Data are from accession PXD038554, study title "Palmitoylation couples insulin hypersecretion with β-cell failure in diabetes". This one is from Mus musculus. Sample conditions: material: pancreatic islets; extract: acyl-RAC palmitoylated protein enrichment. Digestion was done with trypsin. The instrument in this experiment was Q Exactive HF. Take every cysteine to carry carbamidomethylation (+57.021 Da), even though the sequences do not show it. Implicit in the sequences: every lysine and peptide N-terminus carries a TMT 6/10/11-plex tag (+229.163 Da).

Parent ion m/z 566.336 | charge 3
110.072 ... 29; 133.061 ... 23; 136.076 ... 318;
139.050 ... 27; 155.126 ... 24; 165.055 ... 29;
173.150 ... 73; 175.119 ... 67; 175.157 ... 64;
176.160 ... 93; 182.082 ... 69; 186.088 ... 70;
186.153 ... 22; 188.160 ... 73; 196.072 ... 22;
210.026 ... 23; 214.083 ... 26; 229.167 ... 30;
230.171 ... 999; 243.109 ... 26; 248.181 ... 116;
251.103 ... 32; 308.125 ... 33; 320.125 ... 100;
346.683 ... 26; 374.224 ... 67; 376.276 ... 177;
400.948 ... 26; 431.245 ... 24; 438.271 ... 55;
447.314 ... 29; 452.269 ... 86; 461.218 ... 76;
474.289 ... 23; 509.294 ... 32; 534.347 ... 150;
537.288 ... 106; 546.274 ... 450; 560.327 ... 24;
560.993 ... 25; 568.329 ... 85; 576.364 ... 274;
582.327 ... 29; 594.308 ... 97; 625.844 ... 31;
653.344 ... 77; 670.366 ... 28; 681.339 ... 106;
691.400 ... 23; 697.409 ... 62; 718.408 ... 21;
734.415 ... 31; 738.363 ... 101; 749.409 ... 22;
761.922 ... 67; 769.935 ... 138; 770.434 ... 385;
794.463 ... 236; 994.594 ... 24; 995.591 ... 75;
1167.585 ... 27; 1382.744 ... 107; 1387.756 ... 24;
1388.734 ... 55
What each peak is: {"imm Y": 136.076, "tag ion": 230.171, "y1": 376.276, "b2": 431.245, "y2": 447.314, "b4^2+": 452.269, "y3": 534.347, "b3": 546.274, "precursor-H2O^3+": 560.327, "y6^2+": 576.364, "b6^2+": 582.327, "b7^2+": 625.844, "y4": 697.409, "y5": 794.463}
Top candidate: SNDKPYSAK (almost certain)
Modified residues: only the fixed ones
Calculated monoisotopic mass: 1695.9764 Da
Taxon: Mus musculus
Observed mass: 1695.986 Da
Residues the ladder does not order: S1-N2